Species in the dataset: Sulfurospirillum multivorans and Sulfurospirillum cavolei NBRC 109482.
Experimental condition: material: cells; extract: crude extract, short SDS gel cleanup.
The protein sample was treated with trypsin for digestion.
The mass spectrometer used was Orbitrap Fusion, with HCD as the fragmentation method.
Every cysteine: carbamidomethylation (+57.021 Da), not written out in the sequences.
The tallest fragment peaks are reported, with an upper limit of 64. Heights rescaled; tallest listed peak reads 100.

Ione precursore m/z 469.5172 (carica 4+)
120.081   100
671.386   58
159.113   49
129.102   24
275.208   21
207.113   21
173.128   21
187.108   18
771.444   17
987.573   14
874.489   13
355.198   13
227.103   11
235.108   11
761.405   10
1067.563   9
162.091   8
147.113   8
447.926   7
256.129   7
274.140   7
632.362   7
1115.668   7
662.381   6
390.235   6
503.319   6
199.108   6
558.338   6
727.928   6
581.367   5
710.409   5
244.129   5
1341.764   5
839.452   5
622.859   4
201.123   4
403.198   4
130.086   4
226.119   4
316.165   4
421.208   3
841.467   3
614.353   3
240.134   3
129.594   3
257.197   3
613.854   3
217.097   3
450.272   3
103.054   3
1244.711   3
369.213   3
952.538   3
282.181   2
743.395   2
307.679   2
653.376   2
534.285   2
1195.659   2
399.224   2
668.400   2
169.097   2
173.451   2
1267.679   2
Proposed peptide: FSVSLPEKLLEELDKK, confident
Theoretical neutral mass: 1874.0401 Da; Cleavages seen: 14 of 15; Stretches of unproven order: F1-S2
Ion assignments:
120.081   100 <immonium F>
671.386   58 <y11^2>
159.113   49 <?>
129.102   24 <y1-18>
275.208   21 <y2>
207.113   21 <a2>
173.128   21 <internal SL-28>
187.108   18 <y3-17^2>
771.444   17 <y13^2>
987.573   14 <y8>
874.489   13 <y7>
355.198   13 <internal PEK>
227.103   11 <internal PE>
235.108   11 <b2>
761.405   10 <y6>
1067.563   9 <?>
162.091   8 <?>
147.113   8 <y1>
447.926   7 <y11^3>
256.129   7 <internal SVS-18>
274.140   7 <internal SVS>
632.362   7 <y5>
1115.668   7 <y9>
662.381   6 <y11-18^2>
390.235   6 <y3>
503.319   6 <y4>
199.108   6 <internal PE-28>
558.338   6 <y9^2>
727.928   6 <y12^2>
581.367   5 <internal PEKLL>
710.409   5 <internal PEKLLE>
244.129   5 <internal DK>
1341.764   5 <y11>
839.452   5 <?>
622.859   4 <y10^2>
201.123   4 <internal SL>
403.198   4 <b4-18>
130.086   4 <y1-17>
226.119   4 <?>
316.165   4 <b3-18>
421.208   3 <b4>
841.467   3 <?>
614.353   3 <y5-18>
240.134   3 <?>
129.594   3 <y2-17^2>
257.197   3 <y2-18>
613.854   3 <y10-18^2>
217.097   3 <b2-18>
450.272   3 <?>
103.054   3 <?>
1244.711   3 <y10>
369.213   3 <?>
952.538   3 <?>
282.181   2 <?>
743.395   2 <y6-18>
307.679   2 <y5-18^2>
653.376   2 <?>
534.285   2 <?>
1195.659   2 <?>
399.224   2 <?>
668.400   2 <?>
169.097   2 <?>
173.451   2 <?>
1267.679   2 <?>